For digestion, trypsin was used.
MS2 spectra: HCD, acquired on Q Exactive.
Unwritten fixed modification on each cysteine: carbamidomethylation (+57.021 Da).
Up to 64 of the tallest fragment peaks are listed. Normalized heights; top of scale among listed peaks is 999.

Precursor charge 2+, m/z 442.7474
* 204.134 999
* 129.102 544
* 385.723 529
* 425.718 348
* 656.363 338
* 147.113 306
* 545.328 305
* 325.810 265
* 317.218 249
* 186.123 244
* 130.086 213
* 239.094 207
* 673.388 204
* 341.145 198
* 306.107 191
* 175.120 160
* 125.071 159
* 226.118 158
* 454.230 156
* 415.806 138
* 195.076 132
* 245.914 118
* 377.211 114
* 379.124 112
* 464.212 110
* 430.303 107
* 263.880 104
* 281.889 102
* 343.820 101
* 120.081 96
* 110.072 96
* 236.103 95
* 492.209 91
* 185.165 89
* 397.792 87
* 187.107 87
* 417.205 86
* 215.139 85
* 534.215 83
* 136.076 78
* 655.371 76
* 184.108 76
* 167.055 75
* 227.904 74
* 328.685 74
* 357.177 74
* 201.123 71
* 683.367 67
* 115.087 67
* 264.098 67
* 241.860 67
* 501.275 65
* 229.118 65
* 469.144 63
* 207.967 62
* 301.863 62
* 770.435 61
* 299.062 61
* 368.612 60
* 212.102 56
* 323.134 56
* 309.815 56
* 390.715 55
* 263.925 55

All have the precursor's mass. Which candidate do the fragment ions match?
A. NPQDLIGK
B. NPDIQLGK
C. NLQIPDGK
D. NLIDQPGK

A

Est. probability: 99%
Marked peaks: y1-H2O (129.102), y1-NH3 (130.086), y1 (147.113), a2 (184.108), y2-H2O (186.123), y2-NH3 (187.107), b2-NH3 (195.076), int(DL-CO) (201.123), y2 (204.134), b2 (212.102), int(PQ) (226.118), int(DL) (229.118), y3 (317.218), b3-NH3 (323.134), y6-NH3²⁺ (328.685), int(PQD) (341.145), int(QDL) (357.177), y7-NH3²⁺ (377.211), y7²⁺ (385.723), y4 (430.303), int(PQDL) (454.230), y5 (545.328), y6-H2O (655.371), y6-NH3 (656.363), y6 (673.388), y7 (770.435)